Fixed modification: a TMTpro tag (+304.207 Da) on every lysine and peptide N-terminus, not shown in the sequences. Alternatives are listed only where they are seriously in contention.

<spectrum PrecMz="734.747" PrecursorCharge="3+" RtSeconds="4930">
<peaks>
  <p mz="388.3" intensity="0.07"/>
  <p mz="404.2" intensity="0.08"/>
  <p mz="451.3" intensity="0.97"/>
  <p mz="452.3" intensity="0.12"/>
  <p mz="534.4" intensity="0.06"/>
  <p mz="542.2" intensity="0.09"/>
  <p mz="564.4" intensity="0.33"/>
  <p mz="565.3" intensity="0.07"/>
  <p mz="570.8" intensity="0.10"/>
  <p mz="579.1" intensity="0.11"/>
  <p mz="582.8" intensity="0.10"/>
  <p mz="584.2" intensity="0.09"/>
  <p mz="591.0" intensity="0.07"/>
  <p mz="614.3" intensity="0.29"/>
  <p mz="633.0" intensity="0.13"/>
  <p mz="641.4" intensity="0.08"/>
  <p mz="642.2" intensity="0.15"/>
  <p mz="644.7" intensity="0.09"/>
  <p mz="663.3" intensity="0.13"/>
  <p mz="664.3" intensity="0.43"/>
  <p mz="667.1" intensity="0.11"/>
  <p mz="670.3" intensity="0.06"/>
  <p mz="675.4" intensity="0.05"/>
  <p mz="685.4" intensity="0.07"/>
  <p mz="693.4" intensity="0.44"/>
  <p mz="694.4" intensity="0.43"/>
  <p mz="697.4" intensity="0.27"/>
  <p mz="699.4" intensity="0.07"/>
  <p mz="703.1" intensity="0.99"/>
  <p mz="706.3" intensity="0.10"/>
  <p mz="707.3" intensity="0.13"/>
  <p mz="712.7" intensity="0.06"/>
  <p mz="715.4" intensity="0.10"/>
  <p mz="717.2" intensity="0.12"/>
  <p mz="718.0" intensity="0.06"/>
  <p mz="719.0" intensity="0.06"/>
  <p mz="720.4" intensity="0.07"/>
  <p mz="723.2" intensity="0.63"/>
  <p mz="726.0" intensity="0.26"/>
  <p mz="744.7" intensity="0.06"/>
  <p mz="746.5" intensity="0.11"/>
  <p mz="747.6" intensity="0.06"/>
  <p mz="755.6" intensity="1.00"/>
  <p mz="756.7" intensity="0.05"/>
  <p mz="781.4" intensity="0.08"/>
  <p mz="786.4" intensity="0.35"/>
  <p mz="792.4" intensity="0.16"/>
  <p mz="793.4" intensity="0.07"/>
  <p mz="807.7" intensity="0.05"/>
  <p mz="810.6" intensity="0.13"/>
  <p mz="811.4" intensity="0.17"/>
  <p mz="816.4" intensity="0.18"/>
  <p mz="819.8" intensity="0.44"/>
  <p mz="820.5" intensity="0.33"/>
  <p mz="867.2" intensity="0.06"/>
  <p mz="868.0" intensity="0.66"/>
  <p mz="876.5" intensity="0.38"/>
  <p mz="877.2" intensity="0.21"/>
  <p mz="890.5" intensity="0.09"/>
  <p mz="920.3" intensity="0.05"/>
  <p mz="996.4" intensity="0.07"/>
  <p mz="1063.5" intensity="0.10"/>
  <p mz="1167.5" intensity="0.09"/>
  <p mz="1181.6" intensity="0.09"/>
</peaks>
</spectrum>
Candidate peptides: {"VFSTAADGQTQVEIK": "99%"}
Share of listed intensity explained: 38%
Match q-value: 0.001
Protein: Stress-70 protein, mitochondrial (Hspa9, P38647)
Protein positions: 471-485
Protein's organism: Mus musculus
Specificity: one end was not made by the enzyme
Residues whose order the peaks leave open: F2-D7, G8-Q9
Labelled peaks: b1 at 404.2, y1 at 451.3, y1 isotope at 452.3, y2 at 564.4, y2 isotope at 565.3, b10-H2O++ at 633.0, b10++ at 642.2, y3-H2O at 675.4, y3 at 693.4, b11++ at 706.3, b12-H2O++ at 746.5, b12++ at 755.6, y4 at 792.4, y4 isotope at 793.4, b13++ at 819.8, b14++ at 876.5, b7 at 996.4, b9 at 1181.6

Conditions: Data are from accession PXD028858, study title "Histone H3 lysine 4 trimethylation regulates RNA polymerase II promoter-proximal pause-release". The specimen is from Mus musculus. Recorded for this sample: strain: E14 embryonic stem cells, DPY30-mAID; material: cells; extract: immunoprecipitate; mixed conditions: vehicle (DMSO) 0 h and auxin 8 h; anti-RNA polymerase II and IgG control pull-downs. The protease used was trypsin. Acquired on Orbitrap Fusion Lumos with CID. Fragments were measured at unit resolution, so match them within 0.5 m/z.